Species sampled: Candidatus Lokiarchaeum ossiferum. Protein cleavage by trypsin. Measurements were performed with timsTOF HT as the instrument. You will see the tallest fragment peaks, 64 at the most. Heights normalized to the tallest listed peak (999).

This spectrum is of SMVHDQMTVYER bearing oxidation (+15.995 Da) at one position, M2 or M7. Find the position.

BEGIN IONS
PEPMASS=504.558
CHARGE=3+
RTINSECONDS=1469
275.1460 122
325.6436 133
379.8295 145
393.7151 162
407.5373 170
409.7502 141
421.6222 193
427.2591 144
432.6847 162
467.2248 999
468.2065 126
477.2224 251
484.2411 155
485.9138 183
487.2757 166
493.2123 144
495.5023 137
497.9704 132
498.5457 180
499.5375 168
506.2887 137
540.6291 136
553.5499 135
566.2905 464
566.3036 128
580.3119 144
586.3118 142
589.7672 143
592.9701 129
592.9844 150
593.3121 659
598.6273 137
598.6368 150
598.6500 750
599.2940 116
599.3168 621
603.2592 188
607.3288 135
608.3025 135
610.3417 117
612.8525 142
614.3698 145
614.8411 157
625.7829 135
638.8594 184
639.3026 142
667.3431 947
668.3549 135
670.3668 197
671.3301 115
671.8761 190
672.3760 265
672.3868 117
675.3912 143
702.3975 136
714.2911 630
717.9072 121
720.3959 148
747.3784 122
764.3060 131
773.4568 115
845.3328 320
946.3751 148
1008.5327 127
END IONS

Putting the modification on M2 matches y9(2+) at 589.7672, y10(2+) at 639.3026 and b6 at 714.2911; putting it on M7 does not. M2 bears the modification, and the peptide is SM[Oxidation]VHDQMTVYER.

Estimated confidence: 0.99
Peaks accounted for: y3 (467.22) | y4 (566.29) | y9(2+) (589.77) | y10(2+) (639.30) | y5 (667.34) | b6 (714.29) | b7 (845.33) | b8 (946.38)